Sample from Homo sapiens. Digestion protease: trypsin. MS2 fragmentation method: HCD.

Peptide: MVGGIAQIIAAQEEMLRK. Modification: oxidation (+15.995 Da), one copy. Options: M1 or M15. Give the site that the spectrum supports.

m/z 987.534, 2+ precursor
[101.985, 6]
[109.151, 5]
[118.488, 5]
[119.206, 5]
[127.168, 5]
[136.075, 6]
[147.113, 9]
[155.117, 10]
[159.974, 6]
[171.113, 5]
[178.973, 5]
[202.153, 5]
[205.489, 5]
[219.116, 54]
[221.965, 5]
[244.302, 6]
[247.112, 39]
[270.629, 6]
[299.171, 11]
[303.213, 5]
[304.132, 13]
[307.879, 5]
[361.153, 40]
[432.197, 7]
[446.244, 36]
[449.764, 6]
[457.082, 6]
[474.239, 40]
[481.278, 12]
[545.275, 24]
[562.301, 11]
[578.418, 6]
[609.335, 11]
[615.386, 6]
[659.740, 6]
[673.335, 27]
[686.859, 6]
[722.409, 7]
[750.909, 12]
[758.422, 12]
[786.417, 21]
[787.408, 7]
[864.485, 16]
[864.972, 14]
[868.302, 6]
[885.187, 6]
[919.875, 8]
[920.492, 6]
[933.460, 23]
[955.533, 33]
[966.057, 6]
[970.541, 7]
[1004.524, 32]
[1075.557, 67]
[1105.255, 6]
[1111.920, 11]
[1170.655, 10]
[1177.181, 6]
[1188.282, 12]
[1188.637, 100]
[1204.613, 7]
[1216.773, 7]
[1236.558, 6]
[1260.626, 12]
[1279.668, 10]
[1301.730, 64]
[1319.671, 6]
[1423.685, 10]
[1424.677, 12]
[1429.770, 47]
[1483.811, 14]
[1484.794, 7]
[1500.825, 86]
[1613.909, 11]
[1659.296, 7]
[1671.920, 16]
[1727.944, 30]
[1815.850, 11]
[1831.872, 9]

The answer is M1, corresponding to M[+15.9949]VGGIAQIIAAQEEMLRK. Modification at M1 explains y9+ at 1075.557, y10+ at 1188.637 and y13+ at 1500.825; modification at M15 does not.

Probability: 99%
Annotated peaks: 1188.637 is y10+; 1500.825 is y13+; 1075.557 is y9+; 1301.730 is y11+; 219.116 is a2+; 1429.770 is y12+; 474.239 is b5+; 361.153 is b4+; 247.112 is b2+; 446.244 is a5+; 955.533 is parent-CH4SO++; 1004.524 is y8+; 1727.944 is y16+; 673.335 is b7+; 545.275 is b6+; 786.417 is b8+; 864.485 is y16++; 1483.811 is y13-NH3+; 304.132 is b3+; 758.422 is a8+; 750.909 is y13++; 481.278 is b6-CH4SO+; 609.335 is b7-CH4SO+; 299.171 is internal-GGIA; 1613.909 is y14+; 147.113 is y1+; 970.541 is b10+; 787.408 is y6-H2O+; 303.213 is y2+; 171.113 is internal-GI